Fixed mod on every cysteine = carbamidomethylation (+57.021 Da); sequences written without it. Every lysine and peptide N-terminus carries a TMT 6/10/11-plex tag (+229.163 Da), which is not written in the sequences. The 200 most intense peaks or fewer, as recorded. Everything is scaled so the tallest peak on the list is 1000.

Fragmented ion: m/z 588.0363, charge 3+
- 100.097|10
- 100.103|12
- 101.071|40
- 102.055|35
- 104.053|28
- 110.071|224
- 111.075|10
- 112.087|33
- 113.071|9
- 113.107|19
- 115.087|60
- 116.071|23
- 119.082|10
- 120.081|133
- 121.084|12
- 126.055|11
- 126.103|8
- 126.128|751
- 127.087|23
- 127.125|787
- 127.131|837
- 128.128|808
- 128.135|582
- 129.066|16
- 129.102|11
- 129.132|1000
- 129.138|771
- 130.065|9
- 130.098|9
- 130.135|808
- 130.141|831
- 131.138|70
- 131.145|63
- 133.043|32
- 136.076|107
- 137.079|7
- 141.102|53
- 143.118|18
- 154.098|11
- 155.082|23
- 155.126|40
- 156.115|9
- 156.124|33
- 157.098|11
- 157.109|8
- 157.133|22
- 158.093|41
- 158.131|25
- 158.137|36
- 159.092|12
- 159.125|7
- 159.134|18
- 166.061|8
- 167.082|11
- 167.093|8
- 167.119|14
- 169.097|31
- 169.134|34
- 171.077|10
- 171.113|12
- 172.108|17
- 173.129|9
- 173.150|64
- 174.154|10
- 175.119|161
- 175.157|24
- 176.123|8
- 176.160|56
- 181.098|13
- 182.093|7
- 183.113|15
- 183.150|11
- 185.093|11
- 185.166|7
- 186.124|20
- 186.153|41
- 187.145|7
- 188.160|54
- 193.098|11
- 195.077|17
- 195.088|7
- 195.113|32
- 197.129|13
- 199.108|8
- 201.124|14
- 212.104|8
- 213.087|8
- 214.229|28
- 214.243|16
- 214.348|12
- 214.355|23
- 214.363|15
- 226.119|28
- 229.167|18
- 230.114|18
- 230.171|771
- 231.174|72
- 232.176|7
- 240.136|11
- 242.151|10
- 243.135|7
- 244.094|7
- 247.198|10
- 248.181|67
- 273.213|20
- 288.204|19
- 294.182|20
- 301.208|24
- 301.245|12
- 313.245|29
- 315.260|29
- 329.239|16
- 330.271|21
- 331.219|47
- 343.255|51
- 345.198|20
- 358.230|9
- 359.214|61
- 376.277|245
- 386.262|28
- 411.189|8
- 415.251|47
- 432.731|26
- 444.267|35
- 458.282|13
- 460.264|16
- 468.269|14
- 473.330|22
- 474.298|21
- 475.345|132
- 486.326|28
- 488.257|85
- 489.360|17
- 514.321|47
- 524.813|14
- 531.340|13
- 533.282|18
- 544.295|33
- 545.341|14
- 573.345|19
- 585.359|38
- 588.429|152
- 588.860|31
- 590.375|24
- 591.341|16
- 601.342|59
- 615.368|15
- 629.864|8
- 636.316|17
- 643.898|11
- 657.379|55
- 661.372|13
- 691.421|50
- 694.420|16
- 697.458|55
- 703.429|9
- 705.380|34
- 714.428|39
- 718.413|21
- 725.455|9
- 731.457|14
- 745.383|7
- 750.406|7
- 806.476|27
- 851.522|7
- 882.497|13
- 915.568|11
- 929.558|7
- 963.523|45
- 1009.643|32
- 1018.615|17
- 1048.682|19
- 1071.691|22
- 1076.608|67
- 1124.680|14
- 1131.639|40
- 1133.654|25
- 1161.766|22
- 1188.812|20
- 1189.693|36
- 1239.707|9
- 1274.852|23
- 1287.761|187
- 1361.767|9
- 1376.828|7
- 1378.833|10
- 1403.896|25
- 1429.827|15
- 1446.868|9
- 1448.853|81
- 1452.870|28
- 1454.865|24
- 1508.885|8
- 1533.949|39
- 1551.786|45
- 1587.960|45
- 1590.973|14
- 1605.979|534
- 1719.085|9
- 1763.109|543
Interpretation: EELLKTDVK
Confidence in the match: high
Modified residues: only the fixed ones | Formula: C71[13C]12H143N14[15N]3O23 | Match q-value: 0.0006 | Protein: Activating transcription factor 7-interacting protein 1 (ATF7IP, Q6VMQ6) | Position in protein: 34-42 | Species: Homo sapiens | Measured neutral mass: 1761.087 Da | Residues the ladder does not order: none
Annotation:
| m/z | ion |
|---|---|
| 129.13 | reporter |
| 127.13 | reporter |
| 130.14 | reporter |
| 128.13 | reporter |
| 130.14 | reporter |
| 127.13 | reporter |
| 129.14 | reporter |
| 230.17 | whole tag |
| 126.13 | reporter |
| 128.14 | reporter |
| 376.28 | y1 |
| 1287.76 | b7 |
| 475.35 | y2 |
| 488.26 | b2 |
| 231.17 | whole tag M+1 |
| 131.14 | reporter |
| 131.15 | reporter |
| 359.21 | b1 |
| 601.34 | b3 |
| 691.42 | y4 |
| 331.22 | a1 |
| 714.43 | b4 |
| 102.06 | immonium E |
| 1403.90 | y8 |
| 590.38 | y3 |
| 1274.85 | y7 |
| 1071.69 | b5 |
| 1161.77 | y6 |
| 1048.68 | y5 |
| 573.35 | a3 |
| 460.26 | a2 |
| 232.18 | whole tag M+2 |

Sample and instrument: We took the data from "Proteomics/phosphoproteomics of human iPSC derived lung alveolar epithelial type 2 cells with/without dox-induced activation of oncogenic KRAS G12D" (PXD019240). The sample analysed here came from Homo sapiens. Conditions of this sample: strain: iPSC line with NKX2-1 GFP and SFTPC tdTomato reporters; material: iPSC-derived alveolar epithelial type 2 cells; genotype: doxycycline-inducible KRAS G12D in AAVS1; extract: whole proteome; tmt mix: doxycycline vs vehicle. Protease used: trypsin. These spectra were measured on Q Exactive HF-X. Fragments with a clear isotope pattern were recalculated as singly charged ions.